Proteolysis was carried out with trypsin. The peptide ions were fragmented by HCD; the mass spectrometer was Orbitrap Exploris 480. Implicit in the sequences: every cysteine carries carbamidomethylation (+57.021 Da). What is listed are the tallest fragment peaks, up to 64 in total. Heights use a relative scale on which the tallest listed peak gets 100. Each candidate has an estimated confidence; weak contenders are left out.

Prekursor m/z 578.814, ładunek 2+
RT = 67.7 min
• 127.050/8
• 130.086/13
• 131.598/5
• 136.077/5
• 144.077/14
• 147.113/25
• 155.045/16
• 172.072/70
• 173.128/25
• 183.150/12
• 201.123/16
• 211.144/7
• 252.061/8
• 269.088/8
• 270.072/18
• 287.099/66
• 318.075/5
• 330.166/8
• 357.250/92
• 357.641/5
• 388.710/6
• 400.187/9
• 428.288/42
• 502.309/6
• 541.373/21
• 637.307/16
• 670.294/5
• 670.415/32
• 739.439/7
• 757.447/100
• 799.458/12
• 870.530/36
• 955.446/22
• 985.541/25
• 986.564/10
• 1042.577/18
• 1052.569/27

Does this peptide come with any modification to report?
The answer is no.

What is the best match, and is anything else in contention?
{"NGDLSEIAPIK": 0.99}

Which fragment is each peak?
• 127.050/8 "unknown"
• 130.086/13 "y1-NH3"
• 131.598/5 "unknown"
• 136.077/5 "unknown"
• 144.077/14 "a2"
• 147.113/25 "y1"
• 155.045/16 "b2-NH3"
• 172.072/70 "b2"
• 173.128/25 "internal LS-CO"
• 183.150/12 "internal PI-CO"
• 201.123/16 "internal LS"
• 211.144/7 "internal PI"
• 252.061/8 "unknown"
• 269.088/8 "b3-H2O"
• 270.072/18 "b3-NH3"
• 287.099/66 "b3"
• 318.075/5 "unknown"
• 330.166/8 "internal LSE"
• 357.250/92 "y3"
• 357.641/5 "unknown"
• 388.710/6 "unknown"
• 400.187/9 "b4"
• 428.288/42 "y4"
• 502.309/6 "unknown"
• 541.373/21 "y5"
• 637.307/16 "unknown"
• 670.294/5 "unknown"
• 670.415/32 "y6"
• 739.439/7 "y7-H2O"
• 757.447/100 "y7"
• 799.458/12 "unknown"
• 870.530/36 "y8"
• 955.446/22 "unknown"
• 985.541/25 "unknown"
• 986.564/10 "unknown"
• 1042.577/18 "y10"
• 1052.569/27 "unknown"